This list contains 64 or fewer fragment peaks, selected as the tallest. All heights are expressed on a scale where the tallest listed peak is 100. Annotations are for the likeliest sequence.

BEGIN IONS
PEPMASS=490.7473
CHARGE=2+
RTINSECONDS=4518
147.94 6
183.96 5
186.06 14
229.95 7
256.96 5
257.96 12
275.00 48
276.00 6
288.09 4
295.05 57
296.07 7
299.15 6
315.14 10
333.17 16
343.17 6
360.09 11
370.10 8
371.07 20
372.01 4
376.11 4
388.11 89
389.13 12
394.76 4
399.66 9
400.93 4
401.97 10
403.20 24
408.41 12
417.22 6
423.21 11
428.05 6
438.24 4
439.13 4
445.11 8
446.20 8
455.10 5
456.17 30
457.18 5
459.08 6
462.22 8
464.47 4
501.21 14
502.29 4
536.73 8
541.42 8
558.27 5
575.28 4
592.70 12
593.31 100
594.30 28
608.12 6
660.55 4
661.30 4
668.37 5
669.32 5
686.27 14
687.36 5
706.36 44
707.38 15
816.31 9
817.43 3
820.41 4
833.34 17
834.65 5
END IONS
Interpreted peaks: 593.31 -> y5, 388.11 -> b3, 295.05 -> y2, 275.00 -> b2, 706.36 -> y6, 594.30 -> y5 M+1, 371.07 -> b3-NH3, 833.34 -> b7, 707.38 -> y6 M+1, 501.21 -> b4, 686.27 -> b6, 257.96 -> b2-NH3, 389.13 -> b3 M+1, 360.09 -> a3, 423.21 -> y3, 816.31 -> b7-NH3, 462.22 -> y4-H2O, 370.10 -> b3-H2O, 147.94 -> y1, 256.96 -> b2-H2O, 558.27 -> b5, 669.32 -> b6-NH3, 687.36 -> b6 M+1, 668.37 -> b6-H2O, 575.28 -> y5-H2O, 372.01 -> b3-NH3 M+1, 502.29 -> b4 M+1, 820.41 -> y7, 817.43 -> b7-NH3 M+1
Candidates, best first:
  C(+57.02)NLLGKFE (99%)
Mods: carbamidomethylation on C1 | Precursor error: +0.4 ppm | Bond coverage: 7 of 7 | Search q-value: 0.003 | Neutral mass: 979.480 Da

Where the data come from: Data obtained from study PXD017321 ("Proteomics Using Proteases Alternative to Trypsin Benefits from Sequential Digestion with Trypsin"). Organism(s): Schizosaccharomyces pombe OY26. Sample details: strain: oy26; material: whole cell lysate; extract: in-gel digest with GluC. Digested with Glu-C. Fragmentation was carried out by CID, with LTQ Orbitrap Elite as the instrument. Fragments were measured at unit resolution, so match them within 0.5 m/z.